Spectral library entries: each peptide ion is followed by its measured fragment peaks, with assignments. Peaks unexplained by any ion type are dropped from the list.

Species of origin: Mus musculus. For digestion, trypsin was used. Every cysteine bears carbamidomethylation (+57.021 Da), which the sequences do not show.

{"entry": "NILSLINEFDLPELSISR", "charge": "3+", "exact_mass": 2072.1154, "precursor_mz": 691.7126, "mzs": [102.055, 120.081, 158.092, 173.128, 175.119, 183.113, 199.107, 199.180, 200.139, 201.122, 216.098, 226.081, 227.102, 227.174, 228.134, 244.093, 245.124, 262.150, 263.102, 296.196, 314.206, 324.191, 340.187, 341.219, 357.177, 374.134, 375.236, 391.159, 392.143, 392.221, 401.226, 410.239, 427.218, 427.292, 428.250, 457.768, 462.266, 506.187, 523.324, 541.335, 575.351, 636.409, 637.396, 654.421, 686.379, 704.392, 768.464, 783.439, 801.446, 897.503, 914.528, 1029.555, 1159.599, 1176.623, 1305.661, 1419.709], "intensities": [38, 227, 15, 25, 81, 56, 85, 19, 466, 74, 28, 28, 126, 15, 288, 92, 17, 46, 44, 90, 48, 14, 46, 109, 38, 26, 47, 22, 18, 16, 302, 160, 16, 17, 68, 20, 162, 63, 151, 69, 263, 15, 22, 50, 24, 166, 19, 31, 1000, 57, 129, 182, 18, 86, 27, 42], "ion": ["imm. E", "imm. F", "y1-NH3", "int. LS-CO", "y1", "int. LS-H2O", "int. PE-CO", "int. IL-CO", "a2", "int. LS", "int. NE-CO", "int. NE-H2O", "int. PE", "int. IL", "b2", "int. NE", "y2-NH3", "y2", "int. FD", "int. ILS-H2O", "int. ILS", "b3-NH3", "int. LPE", "b3", "int. INE", "int. EFD-H2O", "y3", "int. NEF", "int. EFD", "y7-H2O 2+", "y7 2+", "b4-H2O", "int. PELS", "int. ILSL", "b4", "y8 2+", "y4", "int. NEFD", "b5-H2O", "b5", "y5", "b6-H2O", "b6-NH3", "b6", "y6-H2O", "y6", "b7", "y7-H2O", "y7", "b8", "y8", "y9", "b10", "y10", "y11", "y12"]}
P(correct): 0.99

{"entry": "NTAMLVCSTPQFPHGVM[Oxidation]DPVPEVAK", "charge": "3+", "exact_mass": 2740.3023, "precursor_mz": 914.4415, "mzs": [101.072, 104.053, 110.072, 120.081, 129.102, 130.086, 147.113, 157.097, 171.112, 188.103, 198.087, 200.138, 203.085, 213.159, 216.098, 218.150, 226.118, 227.103, 245.131, 259.140, 260.105, 269.125, 287.135, 304.132, 316.167, 317.219, 326.171, 373.190, 397.208, 418.174, 513.250, 514.236, 531.260, 543.315, 612.313, 613.295, 630.323, 647.825, 696.349, 739.433, 821.388, 854.467, 882.443, 932.970, 976.473, 976.981, 1024.500, 1056.498, 1106.032, 1130.575, 1157.574, 1162.564, 1294.639, 1391.690, 1763.863], "intensities": [69, 75, 98, 141, 504, 87, 109, 68, 68, 101, 133, 92, 95, 66, 1000, 174, 206, 186, 101, 91, 69, 213, 711, 78, 117, 182, 195, 173, 90, 442, 154, 115, 218, 900, 70, 73, 85, 85, 98, 587, 118, 72, 569, 101, 67, 99, 147, 325, 167, 65, 128, 81, 76, 296, 86], "ion": ["imm. Q", "imm. M", "imm. H", "imm. F", "y1-H2O", "y1-NH3", "y1", "int. GV", "int. VA", "a2", "b2-H2O", "y2-H2O", "int. AM", "int. LV", "b2", "y2", "int. PQ", "int. PE", "int. ML", "a3", "int. VC", "b3-H2O", "b3", "int. TAM", "int. AML", "y3", "int. VPE", "int. LVC", "int. PEVA", "b4", "b5-H2O", "b5-NH3", "b5", "y5", "b6-H2O", "b6-NH3", "b6", "y12 2+", "y13 2+", "y7", "b15 2+", "y8", "y16 2+", "y17 2+", "y18 2+", "y18 2+ 13C", "y19-CH4SO 2+", "y19 2+", "y20 2+", "y21-CH4SO 2+", "y11", "y21 2+", "y12", "y13", "y16"]}
P(correct): 0.99